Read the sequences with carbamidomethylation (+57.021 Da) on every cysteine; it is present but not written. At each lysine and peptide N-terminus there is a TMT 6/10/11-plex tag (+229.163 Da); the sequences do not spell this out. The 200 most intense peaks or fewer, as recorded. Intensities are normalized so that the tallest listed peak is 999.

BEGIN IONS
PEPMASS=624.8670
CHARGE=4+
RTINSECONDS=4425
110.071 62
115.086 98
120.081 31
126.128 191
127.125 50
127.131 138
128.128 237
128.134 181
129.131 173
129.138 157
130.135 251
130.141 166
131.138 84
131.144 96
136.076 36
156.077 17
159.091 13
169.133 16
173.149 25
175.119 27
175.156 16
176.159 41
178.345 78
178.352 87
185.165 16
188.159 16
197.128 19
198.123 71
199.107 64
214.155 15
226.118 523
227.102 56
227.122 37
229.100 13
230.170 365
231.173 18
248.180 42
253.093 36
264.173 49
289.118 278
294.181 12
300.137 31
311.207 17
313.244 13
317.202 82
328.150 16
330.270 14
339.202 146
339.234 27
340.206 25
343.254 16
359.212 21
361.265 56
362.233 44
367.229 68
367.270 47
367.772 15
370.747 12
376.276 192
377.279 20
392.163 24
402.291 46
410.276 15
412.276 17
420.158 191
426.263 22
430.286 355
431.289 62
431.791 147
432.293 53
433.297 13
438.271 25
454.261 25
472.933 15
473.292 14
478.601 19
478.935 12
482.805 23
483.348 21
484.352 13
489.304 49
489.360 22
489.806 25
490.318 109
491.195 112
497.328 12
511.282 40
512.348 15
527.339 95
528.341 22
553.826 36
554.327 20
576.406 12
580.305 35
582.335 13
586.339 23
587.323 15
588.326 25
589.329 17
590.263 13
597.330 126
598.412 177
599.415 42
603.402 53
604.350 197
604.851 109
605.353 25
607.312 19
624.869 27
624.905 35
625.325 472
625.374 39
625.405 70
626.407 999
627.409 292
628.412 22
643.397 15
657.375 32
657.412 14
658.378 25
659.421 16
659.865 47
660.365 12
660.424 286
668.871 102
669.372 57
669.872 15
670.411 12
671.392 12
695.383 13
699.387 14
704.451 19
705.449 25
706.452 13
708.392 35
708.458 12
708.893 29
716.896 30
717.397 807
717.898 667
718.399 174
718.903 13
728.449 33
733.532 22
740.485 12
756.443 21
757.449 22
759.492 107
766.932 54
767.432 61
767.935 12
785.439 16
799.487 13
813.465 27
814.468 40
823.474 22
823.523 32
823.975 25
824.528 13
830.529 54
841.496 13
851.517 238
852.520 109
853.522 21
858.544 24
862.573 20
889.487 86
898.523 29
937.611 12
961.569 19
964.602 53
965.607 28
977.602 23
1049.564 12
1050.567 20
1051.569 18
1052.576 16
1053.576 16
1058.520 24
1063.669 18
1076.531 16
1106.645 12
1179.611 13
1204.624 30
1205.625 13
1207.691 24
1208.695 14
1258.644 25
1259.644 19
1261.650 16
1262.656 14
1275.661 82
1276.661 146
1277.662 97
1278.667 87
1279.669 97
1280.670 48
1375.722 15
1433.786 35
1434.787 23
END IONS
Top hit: SLPVPQLVPETEDEKK 99%
Molecular formula: C104[13C]12H193N22[15N]3O34 | Calculated mass: 2495.4455 Da | Mass error: -2.7 ppm | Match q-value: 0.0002 | Protein: Cytosolic acyl coenzyme A thioester hydrolase (ACOT7, O00154) | Precursor neutral mass: 2495.439 Da | Residues the ladder does not order: V4-Q6
Explained peaks: 126.128 -> tag reporter | 127.125 -> tag reporter | 127.131 -> tag reporter | 128.128 -> tag reporter | 128.134 -> tag reporter | 129.131 -> tag reporter | 129.138 -> tag reporter | 130.135 -> tag reporter | 130.141 -> tag reporter | 131.138 -> tag reporter | 131.144 -> tag reporter | 230.170 -> intact tag | 231.173 -> intact tag isotope | 294.181 -> PVP internal | 317.202 -> b1 | 328.150 -> PET internal | 339.202 -> PQL internal | 340.206 -> PQL internal isotope | 367.270 -> y2++ | 367.772 -> y2++ isotope | 376.276 -> y1 | 377.279 -> y1 isotope | 402.291 -> a2 | 412.276 -> b2-H2O | 430.286 -> b2 | 431.289 -> b2 isotope | 431.791 -> y3++ | 432.293 -> y3++ isotope | 438.271 -> VPQL internal | 478.601 -> y8+++ | 478.935 -> y8+++ isotope | 489.304 -> y4++ | 489.806 -> y4++ isotope | 527.339 -> b3 | 528.341 -> b3 isotope | 553.826 -> y5++ | 554.327 -> y5++ isotope | 604.350 -> y6++ | 604.851 -> y6++ isotope | 605.353 -> y6++ 2nd isotope | 624.869 -> precursor++++ | 657.375 -> y13+++ | 659.865 -> y7-H2O++ | 660.365 -> y7-H2O++ isotope | 668.871 -> y7++ | 669.372 -> y7++ isotope | 669.872 -> y7++ 2nd isotope | 705.449 -> b5-H2O | 706.452 -> b5-H2O isotope | 708.392 -> y8-H2O++ | 708.893 -> y8-H2O++ isotope | 717.397 -> y8++ | 717.898 -> y8++ isotope | 718.399 -> y8++ 2nd isotope | 718.903 -> y8++ 3rd isotope | 733.532 -> y2 | 766.932 -> y9++ | 767.432 -> y9++ isotope | 767.935 -> y9++ 2nd isotope | 814.468 -> y10-H2O++ | 823.474 -> y10++ | 823.523 -> a6 | 823.975 -> y10++ isotope | 824.528 -> a6 isotope | 851.517 -> b6 | 852.520 -> b6 isotope | 853.522 -> b6 2nd isotope | 862.573 -> y3 | 964.602 -> b7 | 965.607 -> b7 isotope | 977.602 -> y4 | 1063.669 -> b8 | 1106.645 -> y5 | 1207.691 -> y6 | 1208.695 -> y6 isotope | 1433.786 -> y8 | 1434.787 -> y8 isotope

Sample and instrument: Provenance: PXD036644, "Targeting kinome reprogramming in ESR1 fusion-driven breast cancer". Species in the dataset: Homo sapiens and Mus musculus. Sample details: material: patient-derived xenograft tumor; clinical group: ER-positive breast cancer; fraction: 04. Proteolytic enzyme: trypsin. The mass spectrometer used was LTQ Orbitrap, with HCD as the fragmentation method.